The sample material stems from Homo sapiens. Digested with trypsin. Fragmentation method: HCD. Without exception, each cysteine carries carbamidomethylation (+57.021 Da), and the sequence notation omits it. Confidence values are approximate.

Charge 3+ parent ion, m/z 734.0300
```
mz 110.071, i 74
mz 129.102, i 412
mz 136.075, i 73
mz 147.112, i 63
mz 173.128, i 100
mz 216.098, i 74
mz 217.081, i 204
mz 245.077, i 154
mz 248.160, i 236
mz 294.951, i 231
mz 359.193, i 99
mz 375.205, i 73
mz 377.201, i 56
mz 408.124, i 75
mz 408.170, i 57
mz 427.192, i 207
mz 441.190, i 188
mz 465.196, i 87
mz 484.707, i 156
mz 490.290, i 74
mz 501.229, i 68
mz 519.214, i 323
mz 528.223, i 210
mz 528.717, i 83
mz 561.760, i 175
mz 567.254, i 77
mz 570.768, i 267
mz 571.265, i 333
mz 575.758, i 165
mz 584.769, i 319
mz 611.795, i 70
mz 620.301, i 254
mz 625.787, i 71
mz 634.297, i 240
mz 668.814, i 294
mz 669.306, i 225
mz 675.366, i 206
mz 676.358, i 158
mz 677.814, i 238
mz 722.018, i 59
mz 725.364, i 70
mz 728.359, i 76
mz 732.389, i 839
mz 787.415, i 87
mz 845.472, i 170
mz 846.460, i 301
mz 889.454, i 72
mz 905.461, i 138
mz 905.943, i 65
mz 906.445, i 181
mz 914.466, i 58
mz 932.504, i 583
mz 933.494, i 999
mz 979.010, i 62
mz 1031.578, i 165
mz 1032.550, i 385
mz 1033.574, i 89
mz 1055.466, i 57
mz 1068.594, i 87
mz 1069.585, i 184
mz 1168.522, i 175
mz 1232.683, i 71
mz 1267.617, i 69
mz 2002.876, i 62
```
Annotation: 110.071 [Imm-H]; 129.102 [y1-H2O]; 147.112 [y1]; 217.081 [a2]; 245.077 [b2]; 248.160 [y2]; 359.193 [y3-H2O]; 377.201 [y3]; 441.190 [b7++]; 484.707 [b8++]; 490.290 [y4]; 501.229 [b4]; 519.214 [b9-H2O++]; 528.223 [b9++]; 575.758 [b10-H2O++]; 584.769 [b10++]; 625.787 [b11-NH3++]; 634.297 [b11++]; 668.814 [b12-H2O++]; 669.306 [b12-NH3++]; 676.358 [y6]; 677.814 [b12++]; 725.364 [b13-H2O++]; 728.359 [precursor-NH3+++]; 846.460 [y8]; 905.461 [y17-H2O++]; 905.943 [y17-NH3++]; 914.466 [y17++]; 933.494 [y9]; 1032.550 [y10]; 1168.522 [b10]; 1232.683 [y12]
Likeliest peptide: DEKQENHSSLVSLGGEIQ[Deamidated]TK
Probability: 60%
Could also be: DEKQENHSSLVSLGGEIQTK via the M+1 peak, probability 40%
Deamidation and a 13C precursor both add about 1 Da.
From protein: Zinc finger protein with KRAB and SCAN domains 4 (ZKSCAN4, Q969J2)
Protein positions: 247-266
Species: Homo sapiens
Neutral mass: 2199.068 Da